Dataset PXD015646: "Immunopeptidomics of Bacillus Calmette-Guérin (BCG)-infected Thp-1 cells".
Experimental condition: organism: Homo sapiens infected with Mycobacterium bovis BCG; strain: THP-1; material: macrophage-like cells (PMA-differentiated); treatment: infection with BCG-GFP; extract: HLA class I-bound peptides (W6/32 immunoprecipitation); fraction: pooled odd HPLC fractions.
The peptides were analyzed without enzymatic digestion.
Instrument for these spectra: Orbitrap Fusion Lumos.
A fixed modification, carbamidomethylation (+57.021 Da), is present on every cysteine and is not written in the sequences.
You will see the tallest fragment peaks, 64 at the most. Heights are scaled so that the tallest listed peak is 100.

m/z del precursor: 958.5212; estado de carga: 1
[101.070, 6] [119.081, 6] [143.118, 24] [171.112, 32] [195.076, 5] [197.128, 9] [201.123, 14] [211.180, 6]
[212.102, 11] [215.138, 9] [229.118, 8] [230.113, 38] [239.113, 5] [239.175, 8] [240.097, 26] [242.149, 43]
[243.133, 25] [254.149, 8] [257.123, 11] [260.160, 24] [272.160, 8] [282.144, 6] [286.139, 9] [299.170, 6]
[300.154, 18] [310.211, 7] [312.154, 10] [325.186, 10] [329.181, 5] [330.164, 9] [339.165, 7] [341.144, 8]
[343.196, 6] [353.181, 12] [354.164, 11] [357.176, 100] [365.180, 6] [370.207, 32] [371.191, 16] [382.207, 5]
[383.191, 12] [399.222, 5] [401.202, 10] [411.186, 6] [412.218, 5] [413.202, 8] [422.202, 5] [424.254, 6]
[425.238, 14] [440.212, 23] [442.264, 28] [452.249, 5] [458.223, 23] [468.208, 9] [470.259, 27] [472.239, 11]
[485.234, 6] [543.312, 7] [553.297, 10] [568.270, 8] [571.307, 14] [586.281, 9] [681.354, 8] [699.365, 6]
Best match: GLADITQQL
Confidence: firm
Other candidates: n/a
Formula: C41H71N11O15
Intensity explained: 55%
Bonds covered: 6 of 8
Protein match: Cyclin-dependent kinase 12 (CDK12, Q9NYV4)
Precursor neutral mass: 957.514 Da
Fragment assignments: 101.07: Imm-Q, 143.12: a2, 171.11: b2, 242.15: b3, 260.16: y2, 300.15: int(LAD), 312.15: int(DIT-H2O), 325.19: int(ITQ-H2O), 329.18: a4, 330.16: int(DIT), 339.17: b4-H2O, 343.20: int(ITQ), 357.18: b4, 370.21: y3-H2O, 401.20: int(ADIT), 442.26: a5, 452.25: b5-H2O, 458.22: int(DITQ), 470.26: b5, 472.24: y4-NH3, 543.31: a6, 553.30: b6-H2O, 571.31: b6, 681.35: b7-H2O, 699.37: b7